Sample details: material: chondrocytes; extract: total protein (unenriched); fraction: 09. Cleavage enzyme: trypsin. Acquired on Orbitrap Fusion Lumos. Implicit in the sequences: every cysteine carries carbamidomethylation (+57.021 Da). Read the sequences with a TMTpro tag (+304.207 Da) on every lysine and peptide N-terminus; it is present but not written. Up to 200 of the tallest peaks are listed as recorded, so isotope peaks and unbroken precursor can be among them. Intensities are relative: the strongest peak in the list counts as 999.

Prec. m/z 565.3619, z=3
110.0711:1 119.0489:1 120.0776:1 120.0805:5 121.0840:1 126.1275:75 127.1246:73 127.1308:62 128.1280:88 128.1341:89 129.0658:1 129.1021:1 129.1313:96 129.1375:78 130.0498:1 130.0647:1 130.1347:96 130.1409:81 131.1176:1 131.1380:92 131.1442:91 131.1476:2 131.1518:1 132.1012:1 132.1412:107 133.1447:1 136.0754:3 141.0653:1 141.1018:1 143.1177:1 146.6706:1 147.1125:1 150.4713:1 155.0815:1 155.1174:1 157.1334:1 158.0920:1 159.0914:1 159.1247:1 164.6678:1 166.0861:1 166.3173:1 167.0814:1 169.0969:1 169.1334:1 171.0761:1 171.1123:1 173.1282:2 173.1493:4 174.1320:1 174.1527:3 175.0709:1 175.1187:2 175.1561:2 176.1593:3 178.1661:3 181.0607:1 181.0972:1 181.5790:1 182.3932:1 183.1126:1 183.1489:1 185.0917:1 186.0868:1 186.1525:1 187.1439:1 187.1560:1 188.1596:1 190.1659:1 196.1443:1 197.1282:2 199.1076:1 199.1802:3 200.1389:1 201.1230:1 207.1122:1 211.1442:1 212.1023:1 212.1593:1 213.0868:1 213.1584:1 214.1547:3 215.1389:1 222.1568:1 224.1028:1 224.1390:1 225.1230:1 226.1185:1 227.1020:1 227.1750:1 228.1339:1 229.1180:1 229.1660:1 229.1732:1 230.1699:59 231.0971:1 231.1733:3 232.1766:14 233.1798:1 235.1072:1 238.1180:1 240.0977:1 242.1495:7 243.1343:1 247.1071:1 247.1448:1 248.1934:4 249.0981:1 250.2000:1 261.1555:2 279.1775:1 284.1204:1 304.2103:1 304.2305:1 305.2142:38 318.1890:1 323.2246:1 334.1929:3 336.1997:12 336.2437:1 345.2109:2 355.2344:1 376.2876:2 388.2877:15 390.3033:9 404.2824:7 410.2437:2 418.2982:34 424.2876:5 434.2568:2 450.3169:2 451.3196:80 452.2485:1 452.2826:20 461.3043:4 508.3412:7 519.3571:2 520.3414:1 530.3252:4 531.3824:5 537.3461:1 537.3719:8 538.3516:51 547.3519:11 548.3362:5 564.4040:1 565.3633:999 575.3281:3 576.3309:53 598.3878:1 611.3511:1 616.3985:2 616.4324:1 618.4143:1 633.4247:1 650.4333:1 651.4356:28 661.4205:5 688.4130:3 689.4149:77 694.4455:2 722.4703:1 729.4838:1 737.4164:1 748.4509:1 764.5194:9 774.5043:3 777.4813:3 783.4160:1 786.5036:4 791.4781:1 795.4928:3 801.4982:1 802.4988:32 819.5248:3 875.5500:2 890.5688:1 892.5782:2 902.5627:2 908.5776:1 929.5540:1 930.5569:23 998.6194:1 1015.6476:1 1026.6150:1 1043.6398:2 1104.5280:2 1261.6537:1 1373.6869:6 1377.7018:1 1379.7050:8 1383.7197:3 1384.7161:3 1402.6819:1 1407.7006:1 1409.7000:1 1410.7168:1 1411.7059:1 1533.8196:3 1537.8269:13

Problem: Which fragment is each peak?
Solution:
451.3196 → y1
538.3516 → y2
651.4356 → y3
764.5194 → y4
892.5782 → y5
404.2824 → b1
461.3043 → b2
576.3309 → b3
689.4149 → b4
802.4988 → b5
930.5569 → b6
1043.6398 → b7
520.3414 → y2-H2O
633.4247 → y3-H2O
875.5500 → y5-NH3
1026.6150 → b7-NH3
376.2876 → a1
548.3362 → a3
661.4205 → a4
774.5043 → a5
902.5627 → a6
1015.6476 → a7
565.3633 → p^3
173.1282 → int. IS-CO
183.1126 → int. IS-H2O
199.1802 → int. II-CO
201.1230 → int. IS
214.1547 → int. IQ-CO
227.1750 → int. II
229.1180 → int. DI
242.1495 → int. IQ
355.2344 → int. IIQ
305.2142 → tag ion
126.1275 → tag reporter
127.1246 → tag reporter
127.1308 → tag reporter
128.1280 → tag reporter
128.1341 → tag reporter
129.1313 → tag reporter
129.1375 → tag reporter
130.1347 → tag reporter
130.1409 → tag reporter
131.1380 → tag reporter
131.1442 → tag reporter
131.1476 → tag reporter
131.1518 → tag reporter
132.1412 → tag reporter
133.1447 → tag reporter
174.1320 → int. IS-CO M+1

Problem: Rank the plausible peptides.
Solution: VGDIIQIISK
ID confidence: 99%
Other contenders: n/a

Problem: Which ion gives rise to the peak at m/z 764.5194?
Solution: Assignment for m/z 764.5194: y4, i.e. the last 4 residues (IISK), charge 1+.

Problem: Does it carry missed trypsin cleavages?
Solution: No missed cleavages.

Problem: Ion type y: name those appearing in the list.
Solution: y1, y2, y3, y4 and y5.

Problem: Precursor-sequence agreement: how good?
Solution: The error is +0.2 ppm, given a calculated m/z of 565.3618.